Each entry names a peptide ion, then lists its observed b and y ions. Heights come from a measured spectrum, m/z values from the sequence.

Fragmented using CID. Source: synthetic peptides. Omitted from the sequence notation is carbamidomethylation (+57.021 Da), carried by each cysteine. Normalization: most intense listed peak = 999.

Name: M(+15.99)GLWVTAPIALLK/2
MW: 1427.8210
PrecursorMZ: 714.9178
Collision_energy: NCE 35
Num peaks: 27
205.064 22 b2
260.197 19 y2
318.148 292 b3
363.250 1 y7++
373.281 46 y3
444.318 29 y4
463.308 8 y9++
504.228 279 b4
556.347 36 y10++
557.402 43 y5
603.296 482 b5
612.889 18 y11++
641.400 25 y12++
654.455 250 y6
704.344 101 b6
725.492 235 y7
775.381 166 b7
826.540 999 y8
872.433 12 b8
925.608 676 y9
985.518 25 b9
1056.555 17 b10
1111.687 778 y10
1169.639 52 b11
1224.771 17 y11
1281.793 9 y12
1282.723 40 b12

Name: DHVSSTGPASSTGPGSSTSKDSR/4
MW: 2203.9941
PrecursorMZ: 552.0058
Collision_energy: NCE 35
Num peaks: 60
169.096 23 y4+++
175.119 22 y1
198.106 15 y5+++
220.100 9 b4++
231.789 5 y6+++
253.093 30 b2
253.140 30 y4++
262.151 90 y2
289.810 34 y8+++
314.140 17 b6++
341.168 36 y10+++
342.651 95 b7++
347.180 8 y6++
352.162 22 b3
360.176 21 y11+++
377.178 8 y3
391.177 43 b8++
393.858 21 y12+++
422.869 5 y13+++
426.696 156 b9++
434.212 14 y8++
439.194 104 b4
451.880 62 y14+++
462.723 24 y9++
470.212 316 b10++
475.559 5 y15+++
505.273 176 y4
507.910 236 y16+++
511.249 404 y10++
513.728 107 b11++
526.226 131 b5
526.917 114 y17+++
539.760 999 y11++
564.252 119 b12++
589.610 41 y19+++
590.284 325 y12++
592.763 137 b13++
610.282 29 b20+++
627.273 33 b6
633.800 531 y13++
641.289 5 b14++
648.624 88 b21+++
651.643 39 y21+++
669.800 68 b15++
677.316 364 y14++
677.635 364 b22+++
684.295 127 b7
693.353 5 y6
697.330 10 y22+++
712.834 113 y15++
713.316 113 b16++
781.348 10 b8
807.356 10 b18++
840.395 24 y18++
852.385 42 b9
867.417 33 y8
924.438 14 y9
939.417 5 b10
1026.449 4 b11
1127.496 6 b12

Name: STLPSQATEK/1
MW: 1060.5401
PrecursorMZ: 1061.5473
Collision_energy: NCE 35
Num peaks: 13
377.203 31 y3
399.224 6 b4
448.240 89 y4
486.256 9 b5
576.299 46 y5
614.314 107 b6
663.331 42 y6
685.352 32 b7
760.384 999 y7
786.399 18 b8
873.468 182 y8
915.442 53 b9
974.515 14 y9

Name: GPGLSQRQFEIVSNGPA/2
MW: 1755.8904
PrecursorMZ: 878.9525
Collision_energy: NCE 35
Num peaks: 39
325.187 11 b4
358.172 53 y4
412.219 21 b5
445.204 147 y5
486.257 4 b9++
540.278 4 b6
544.273 193 y6
550.778 20 b10++
607.320 41 b11++
609.317 9 y11++
656.854 161 b12++
657.357 161 y7
673.347 41 y12++
696.379 48 b7
700.370 64 b13++
716.863 14 y13++
757.392 183 b14++
773.405 22 y14++
785.902 382 b15++
786.399 382 y8
801.915 37 y15++
824.437 98 b8
834.429 209 b16++
850.442 35 y16++
933.468 33 y9
971.506 146 b9
1061.526 21 y10
1100.548 244 b10
1213.632 625 b11
1217.627 29 y11
1312.701 999 b12
1345.686 25 y12
1399.733 127 b13
1432.718 22 y13
1513.776 62 b14
1545.802 2 y14
1570.797 77 b15
1602.823 3 y15
1667.850 1 b16

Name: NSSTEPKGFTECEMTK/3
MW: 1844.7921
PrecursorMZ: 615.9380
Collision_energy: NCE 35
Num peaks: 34
202.082 68 b2
248.160 16 y2
289.114 12 b3
334.641 6 y5++
379.201 13 y3
390.162 15 b4
399.162 13 y6++
401.190 13 b8++
449.686 33 y7++
474.725 28 b9++
508.244 21 y4
519.205 15 b5
523.220 55 y8++
525.249 13 b10++
551.731 87 y9++
589.770 35 b11++
664.305 249 y11++
668.274 34 y5
728.826 106 y12++
734.306 28 b13++
744.352 21 b7
779.350 579 y13++
797.317 51 y6
801.374 16 b8
822.866 999 y14++
850.351 47 b15++
866.382 92 y15++
898.365 20 y7
948.442 7 b9
1045.433 8 y8
1049.490 5 b10
1102.454 18 y9
1178.532 1 b11
1456.645 1 y12